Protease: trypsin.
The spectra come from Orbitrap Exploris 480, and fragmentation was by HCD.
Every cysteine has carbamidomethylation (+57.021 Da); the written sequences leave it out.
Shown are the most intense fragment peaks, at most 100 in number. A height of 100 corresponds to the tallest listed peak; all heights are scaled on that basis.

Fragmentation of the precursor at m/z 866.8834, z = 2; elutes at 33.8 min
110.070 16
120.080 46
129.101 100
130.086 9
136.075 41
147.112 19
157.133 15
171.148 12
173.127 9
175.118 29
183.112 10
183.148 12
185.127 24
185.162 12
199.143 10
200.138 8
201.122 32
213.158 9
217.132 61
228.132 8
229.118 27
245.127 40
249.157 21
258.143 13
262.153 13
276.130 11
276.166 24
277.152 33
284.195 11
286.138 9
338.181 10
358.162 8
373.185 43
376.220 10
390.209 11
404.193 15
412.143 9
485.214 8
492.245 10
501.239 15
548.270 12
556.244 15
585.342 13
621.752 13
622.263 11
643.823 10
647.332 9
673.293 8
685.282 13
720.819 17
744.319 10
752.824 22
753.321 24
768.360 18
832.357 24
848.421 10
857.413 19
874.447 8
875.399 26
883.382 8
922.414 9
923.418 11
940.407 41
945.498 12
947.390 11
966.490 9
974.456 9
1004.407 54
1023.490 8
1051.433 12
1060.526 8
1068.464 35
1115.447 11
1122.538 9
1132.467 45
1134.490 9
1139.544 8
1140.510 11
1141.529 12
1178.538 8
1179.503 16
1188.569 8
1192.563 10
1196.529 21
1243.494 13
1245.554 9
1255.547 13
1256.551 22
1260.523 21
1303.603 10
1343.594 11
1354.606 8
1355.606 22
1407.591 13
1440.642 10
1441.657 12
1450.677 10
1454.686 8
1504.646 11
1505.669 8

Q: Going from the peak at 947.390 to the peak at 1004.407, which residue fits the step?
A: The distance between the peaks is 57.017, which fits the residue mass of glycine (G), 57.021.

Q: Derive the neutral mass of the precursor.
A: The calculation (m/z − 1.00728) × 2 returns 1731.752 Da.

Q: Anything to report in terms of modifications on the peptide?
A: Yes, specifically oxidation on M12.

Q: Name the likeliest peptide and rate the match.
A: VEPFQQGDFEAM(+15.99)YR
Conf.: confident, 99%

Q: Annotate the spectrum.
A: y1 at 175.118, y2 at 338.181, y3 at 485.214, y6 at 832.357, y7 at 947.390, y8 at 1004.407, y9 at 1132.467, y10 at 1260.523, y11 at 1407.591, y12 at 1504.646, y12(2+) at 752.824, b2 at 229.118, y8-CH4SO at 940.407, y9-CH4SO at 1068.464, y9-NH3 at 1115.447, y10-CH4SO at 1196.529, y10-NH3 at 1243.494, y10-H2O(2+) at 621.752, y11-CH4SO at 1343.594, y12-CH4SO at 1440.642, y12-NH3(2+) at 744.319, b7-H2O at 768.360, b8-H2O at 883.382, a2 at 201.122, int. PFQ at 373.185, int. FQQ at 404.193, int. PFQQ at 501.239, int. PFQQGD at 673.293, imm(F) at 120.080, imm(Y) at 136.075, y12(2+) isotope at 753.321, y12-CH4SO isotope at 1441.657

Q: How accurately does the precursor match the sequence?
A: The error is -2.3 ppm relative to the theoretical m/z of 866.8854.

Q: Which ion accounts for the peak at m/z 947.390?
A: The signal at m/z 947.390 is annotated y7: the last 7 residues (DFEAMYR), charge 1+.

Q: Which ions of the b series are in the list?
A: b2.

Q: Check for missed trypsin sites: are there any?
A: No.